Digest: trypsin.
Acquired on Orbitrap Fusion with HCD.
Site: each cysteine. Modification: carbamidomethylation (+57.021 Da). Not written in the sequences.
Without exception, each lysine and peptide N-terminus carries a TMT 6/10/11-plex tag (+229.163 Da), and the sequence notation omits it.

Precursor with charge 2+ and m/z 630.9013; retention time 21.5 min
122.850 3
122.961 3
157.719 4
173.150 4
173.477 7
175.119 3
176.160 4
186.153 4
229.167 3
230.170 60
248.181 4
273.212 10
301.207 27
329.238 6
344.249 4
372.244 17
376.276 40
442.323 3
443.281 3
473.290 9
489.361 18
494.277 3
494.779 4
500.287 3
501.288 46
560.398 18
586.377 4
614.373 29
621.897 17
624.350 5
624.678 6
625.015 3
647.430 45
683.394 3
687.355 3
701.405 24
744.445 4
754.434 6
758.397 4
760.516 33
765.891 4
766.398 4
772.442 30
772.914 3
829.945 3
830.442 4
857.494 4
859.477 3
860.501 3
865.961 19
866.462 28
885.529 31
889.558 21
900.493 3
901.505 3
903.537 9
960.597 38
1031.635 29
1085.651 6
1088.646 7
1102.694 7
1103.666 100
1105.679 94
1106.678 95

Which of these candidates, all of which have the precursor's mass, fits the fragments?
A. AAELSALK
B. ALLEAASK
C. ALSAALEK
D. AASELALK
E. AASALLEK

A, which is AAELSALK. Matches (b and y ions) = 14 for A, 4 for B, 4 for C, 10 for D and 6 for E.

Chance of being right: 0.99
Ions assigned: 376.28: y1, 489.36: y2, 560.40: y3, 647.43: y4, 760.52: y5, 889.56: y6, 960.60: y7, 301.21: b1, 372.24: b2, 501.29: b3, 614.37: b4, 701.41: b5, 772.44: b6, 885.53: b7, 683.39: b5-H2O, 754.43: b6-H2O, 273.21: a1, 344.25: a2, 473.29: a3, 586.38: a4, 744.45: a6, 621.90: precursor-H2O++, 230.17: cleaved tag